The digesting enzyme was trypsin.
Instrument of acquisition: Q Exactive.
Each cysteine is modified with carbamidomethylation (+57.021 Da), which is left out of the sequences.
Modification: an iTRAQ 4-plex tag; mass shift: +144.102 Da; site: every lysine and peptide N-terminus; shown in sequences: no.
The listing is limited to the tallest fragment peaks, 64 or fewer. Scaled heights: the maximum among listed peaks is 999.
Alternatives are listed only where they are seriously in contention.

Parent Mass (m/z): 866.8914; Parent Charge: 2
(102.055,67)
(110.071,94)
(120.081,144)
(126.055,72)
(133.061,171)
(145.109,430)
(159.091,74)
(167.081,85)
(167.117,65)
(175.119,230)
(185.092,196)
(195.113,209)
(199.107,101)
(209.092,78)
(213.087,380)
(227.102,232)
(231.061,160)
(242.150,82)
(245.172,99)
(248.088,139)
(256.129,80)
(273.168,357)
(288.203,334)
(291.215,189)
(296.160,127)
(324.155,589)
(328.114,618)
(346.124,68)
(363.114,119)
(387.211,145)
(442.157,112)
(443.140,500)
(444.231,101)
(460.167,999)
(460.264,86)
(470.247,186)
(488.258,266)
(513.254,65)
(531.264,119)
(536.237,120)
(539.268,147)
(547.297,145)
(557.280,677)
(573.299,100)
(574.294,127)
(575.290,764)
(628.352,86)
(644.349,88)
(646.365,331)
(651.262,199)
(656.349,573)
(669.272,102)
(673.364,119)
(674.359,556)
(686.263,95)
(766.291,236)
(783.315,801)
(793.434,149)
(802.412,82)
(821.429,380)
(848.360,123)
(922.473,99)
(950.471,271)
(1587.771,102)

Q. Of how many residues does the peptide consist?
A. 15 residues.

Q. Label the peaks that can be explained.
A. 133.061 = y1, 248.088 = y2, 363.114 = y3, 460.167 = y4, 686.263 = y6, 783.315 = y7, 273.168 = b1, 387.211 = b3, 488.258 = b4, 575.290 = b5, 674.359 = b6, 821.429 = b7, 950.471 = b8, 231.061 = y2-NH3, 442.157 = y4-H2O, 443.140 = y4-NH3, 766.291 = y7-NH3, 470.247 = b4-H2O, 557.280 = b5-H2O, 656.349 = b6-H2O, 245.172 = a1, 460.264 = a4, 547.297 = a5, 646.365 = a6, 793.434 = a7, 922.473 = a8, 167.117 = PP-CO internal, 185.092 = PD-CO internal, 195.113 = PP internal, 199.107 = EP-CO internal, 209.092 = EP-H2O internal, 213.087 = PD internal, 227.102 = EP internal, 324.155 = EPP internal, 328.114 = PDD internal, 536.237 = PPEPD internal, 651.262 = PPEPDD internal, 102.055 = imm(E), 120.081 = imm(F), 145.109 = tag ion

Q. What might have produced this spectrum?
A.
#1 QGGTSVFEPPEPDDN [99%]

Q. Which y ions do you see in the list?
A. y1, y2, y3, y4, y6 and y7.

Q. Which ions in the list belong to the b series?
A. b1, b3, b4, b5, b6, b7 and b8.

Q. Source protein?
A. Histone H2A-Bbd type 1 (H2ab1, Q9CQ70), residues 97 to 111.